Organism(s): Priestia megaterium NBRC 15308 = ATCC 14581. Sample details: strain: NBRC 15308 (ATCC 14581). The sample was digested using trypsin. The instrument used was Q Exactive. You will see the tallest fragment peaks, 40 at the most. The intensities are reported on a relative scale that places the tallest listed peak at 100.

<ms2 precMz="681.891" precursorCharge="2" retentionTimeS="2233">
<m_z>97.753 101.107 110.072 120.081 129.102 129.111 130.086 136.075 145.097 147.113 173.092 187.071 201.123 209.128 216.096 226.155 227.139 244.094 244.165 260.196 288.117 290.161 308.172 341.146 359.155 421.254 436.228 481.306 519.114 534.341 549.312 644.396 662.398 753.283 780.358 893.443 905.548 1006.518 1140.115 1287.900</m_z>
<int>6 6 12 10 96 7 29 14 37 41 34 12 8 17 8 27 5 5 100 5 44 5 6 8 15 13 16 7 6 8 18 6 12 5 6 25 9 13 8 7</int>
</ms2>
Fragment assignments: 244.165: y2+, 129.102: y1-H2O+, 288.117: b3+, 147.113: y1+, 145.097: a2+, 173.092: b2+, 130.086: y1-NH3+, 226.155: y2-H2O+, 893.443: b10+, 359.155: b4+, 421.254: int. HGII, 1006.518: b11+, 110.072: immonium H, 187.071: int. AD, 905.548: y9+, 341.146: b4-H2O+, 780.358: b9+, 308.172: int. HGI, 101.107: immonium K, 227.139: y2-NH3+
Peptide: TADAVGAHGIIIPK
Assignment confidence: 99%
PTMs: none
Chemical formula: C61H103N17O18
Calculated monoisotopic mass: 1361.7667 Da
From protein: RNA 2'-O ribose methyltransferase substrate binding family protein (BG04_2391, A0A0B6AQK6)
Neutral mass: 1361.767 Da
Order not shown by the fragments: T1-A2, G6-G9